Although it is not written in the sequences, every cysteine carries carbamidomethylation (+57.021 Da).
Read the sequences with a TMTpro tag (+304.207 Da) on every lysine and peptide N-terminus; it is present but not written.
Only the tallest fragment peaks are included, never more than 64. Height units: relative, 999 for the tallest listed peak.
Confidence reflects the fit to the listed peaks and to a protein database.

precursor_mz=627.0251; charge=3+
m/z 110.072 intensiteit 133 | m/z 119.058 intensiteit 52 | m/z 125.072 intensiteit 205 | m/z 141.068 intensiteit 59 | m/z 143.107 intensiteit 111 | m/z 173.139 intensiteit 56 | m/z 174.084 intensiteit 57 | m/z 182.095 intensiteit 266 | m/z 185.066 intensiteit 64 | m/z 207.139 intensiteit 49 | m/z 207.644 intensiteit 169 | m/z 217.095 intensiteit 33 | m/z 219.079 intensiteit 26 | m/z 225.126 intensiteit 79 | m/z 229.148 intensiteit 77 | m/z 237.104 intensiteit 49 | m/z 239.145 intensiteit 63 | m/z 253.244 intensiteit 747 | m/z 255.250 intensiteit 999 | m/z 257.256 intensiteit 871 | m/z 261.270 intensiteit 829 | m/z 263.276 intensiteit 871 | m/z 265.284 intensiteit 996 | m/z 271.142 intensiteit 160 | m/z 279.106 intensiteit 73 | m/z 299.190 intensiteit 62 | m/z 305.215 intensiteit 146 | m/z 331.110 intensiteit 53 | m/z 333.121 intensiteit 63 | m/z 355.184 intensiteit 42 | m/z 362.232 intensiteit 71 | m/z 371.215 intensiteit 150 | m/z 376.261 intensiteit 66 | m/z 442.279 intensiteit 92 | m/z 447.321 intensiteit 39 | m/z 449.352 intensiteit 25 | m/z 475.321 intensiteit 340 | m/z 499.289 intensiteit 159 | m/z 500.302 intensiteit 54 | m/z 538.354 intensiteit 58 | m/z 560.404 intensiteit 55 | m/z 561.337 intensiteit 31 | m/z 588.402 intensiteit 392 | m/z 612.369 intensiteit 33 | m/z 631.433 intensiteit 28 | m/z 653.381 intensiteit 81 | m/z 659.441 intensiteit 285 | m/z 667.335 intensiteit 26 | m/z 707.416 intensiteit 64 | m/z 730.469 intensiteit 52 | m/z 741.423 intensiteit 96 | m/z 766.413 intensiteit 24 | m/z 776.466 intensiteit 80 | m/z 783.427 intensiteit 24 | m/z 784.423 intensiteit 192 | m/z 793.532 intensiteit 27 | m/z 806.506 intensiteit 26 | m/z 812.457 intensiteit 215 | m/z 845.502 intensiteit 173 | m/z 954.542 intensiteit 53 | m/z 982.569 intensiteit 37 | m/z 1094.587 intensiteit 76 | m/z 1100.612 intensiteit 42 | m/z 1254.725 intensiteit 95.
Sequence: HGLEAIGIMDSK (confidence 90%)
Chemical formula: C70[13C]14H141N17[15N]4O24S
Monoisotopic mass: 1878.0530 Da
Mass error: +0.2 ppm
Backbone bonds with an ion: 7 of 11
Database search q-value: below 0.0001
Observed mass: 1878.053 Da
Peak identities:
ion	m/z
b5	812.457
y4	784.423
b4++	371.215
cleaved tag	305.215
H immonium	110.072
b4	741.423
b1	442.279
y3	653.381
y2	538.354
b7	982.569
y4-H2O	766.413

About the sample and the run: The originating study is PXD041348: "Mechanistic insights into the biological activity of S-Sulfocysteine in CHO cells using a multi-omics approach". Sample organism: Cricetulus griseus. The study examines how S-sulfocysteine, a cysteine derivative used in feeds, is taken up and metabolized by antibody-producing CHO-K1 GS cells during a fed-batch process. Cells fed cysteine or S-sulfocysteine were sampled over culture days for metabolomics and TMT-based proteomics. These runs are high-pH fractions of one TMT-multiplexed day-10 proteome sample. The sample: run type: fraction series; strain: CHO-K1 GS; material: cells; extract: tryptic peptides, high pH reversed-phase fraction; fraction: fraction 3. The proteins underwent trypsin digestion. Instrument used: timsTOF Pro.